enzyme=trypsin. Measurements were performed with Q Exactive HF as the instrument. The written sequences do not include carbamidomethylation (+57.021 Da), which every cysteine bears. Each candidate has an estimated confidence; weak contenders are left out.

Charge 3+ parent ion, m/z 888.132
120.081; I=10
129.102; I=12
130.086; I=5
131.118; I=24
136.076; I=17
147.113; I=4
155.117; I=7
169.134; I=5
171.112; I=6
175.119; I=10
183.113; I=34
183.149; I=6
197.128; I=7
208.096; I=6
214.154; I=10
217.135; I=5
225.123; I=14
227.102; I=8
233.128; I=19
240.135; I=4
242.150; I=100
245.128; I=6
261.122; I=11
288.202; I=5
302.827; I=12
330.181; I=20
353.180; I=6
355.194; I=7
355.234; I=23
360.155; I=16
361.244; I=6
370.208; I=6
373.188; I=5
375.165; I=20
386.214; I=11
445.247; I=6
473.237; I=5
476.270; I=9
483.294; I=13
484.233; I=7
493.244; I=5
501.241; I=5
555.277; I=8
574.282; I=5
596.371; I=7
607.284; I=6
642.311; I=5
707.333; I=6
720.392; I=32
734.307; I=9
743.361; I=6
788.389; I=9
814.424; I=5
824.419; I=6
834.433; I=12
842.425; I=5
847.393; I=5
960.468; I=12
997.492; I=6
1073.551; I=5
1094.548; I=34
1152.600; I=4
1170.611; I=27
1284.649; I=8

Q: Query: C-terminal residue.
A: K = lysine.

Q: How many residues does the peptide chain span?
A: Number of residues: 23.

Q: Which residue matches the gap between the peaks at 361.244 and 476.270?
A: For a gap of 115.026, the match is aspartate (D), with residue mass 115.027.

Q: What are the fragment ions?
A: 147.11 is y(1); 361.24 is y(3); 476.27 is y(4); 720.39 is y(6); 834.43 is y(7); 997.49 is y(8); 1094.55 is y(9); 242.15 is b(2); 355.23 is b(3); 483.29 is b(4); 596.37 is b(5); 129.10 is y(1)-18; 130.09 is y(1)-17; 225.12 is b(2)-17; 214.15 is a(2); 169.13 is internal VP-28; 197.13 is internal VP; 217.14 is internal PF-28; 227.10 is internal PE; 233.13 is internal PY-28; 245.13 is internal PF; 261.12 is internal PY; 355.19 is internal PEK; 360.16 is internal PFD; 370.21 is internal QIQ; 373.19 is internal QIM; 375.17 is internal PYN; 473.24 is internal PFDL; 555.28 is internal PEKEA; 574.28 is internal PFDLT; 642.31 is internal PEKEAS; 120.08 is immonium F; 136.08 is immonium Y

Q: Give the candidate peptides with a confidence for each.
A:
1. LQIQIMPEKEASTVPYNPFDLTK (0.99)

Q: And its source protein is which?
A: Catalase (katA, P42321, Proteus mirabilis), residues 258 to 280 (shared; other genes: 1).